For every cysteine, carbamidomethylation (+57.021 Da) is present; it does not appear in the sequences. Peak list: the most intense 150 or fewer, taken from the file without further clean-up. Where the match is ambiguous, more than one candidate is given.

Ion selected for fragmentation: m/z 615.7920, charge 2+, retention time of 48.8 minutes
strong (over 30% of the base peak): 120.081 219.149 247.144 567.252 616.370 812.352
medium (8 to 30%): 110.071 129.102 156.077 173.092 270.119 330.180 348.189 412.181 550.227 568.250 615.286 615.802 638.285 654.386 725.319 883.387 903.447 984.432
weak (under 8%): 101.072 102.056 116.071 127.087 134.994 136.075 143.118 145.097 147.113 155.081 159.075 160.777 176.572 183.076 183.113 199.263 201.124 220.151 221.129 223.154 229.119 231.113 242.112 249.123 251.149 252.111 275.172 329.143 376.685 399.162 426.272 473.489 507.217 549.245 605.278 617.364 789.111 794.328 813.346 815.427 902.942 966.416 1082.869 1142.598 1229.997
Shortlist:
  VFTASSAPAENH: 0.99
Mods: none | Formula: C53H79N15O19 | Calculated monoisotopic mass: 1229.5677 Da | Intensity explained: 69% | Bonds covered: 9 of 11 | Order not fixed by the main ion series: V1-F2, P8-A9
Fragment matches:
| m/z | ion |
|---|---|
| 156.08 | y1 |
| 270.12 | y2 |
| 399.16 | y3 |
| 567.25 | y5 |
| 638.29 | y6 |
| 725.32 | y7 |
| 812.35 | y8 |
| 883.39 | y9 |
| 984.43 | y10 |
| 247.14 | b2 |
| 348.19 | b3 |
| 252.11 | y2-H2O |
| 549.25 | y5-H2O |
| 550.23 | y5-NH3 |
| 966.42 | y10-H2O |
| 330.18 | b3-H2O |
| 219.15 | a2 |
| 145.10 | TA-CO internal |
| 155.08 | TA-H2O internal |
| 159.08 | AS internal |
| 173.09 | TA internal |
| 221.13 | FT-CO internal |
| 231.11 | FT-H2O internal |
| 249.12 | FT internal |
| 412.18 | PAEN internal |
| 102.06 | imm(E) |
| 110.07 | imm(H) |
| 120.08 | imm(F) |
| 220.15 | a2 isotope |

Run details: Biological source: Homo sapiens. Recorded for this sample: material: cultured cells; method: SILAC triplex (light, medium, heavy), Q Exactive HCD DDA; mixed cell types: embryonic stem cells, embryonic stem cell-derived MSC, bone marrow-derived MSC; extract: nuclear protein fraction; fraction: 5. Fragmented by HCD.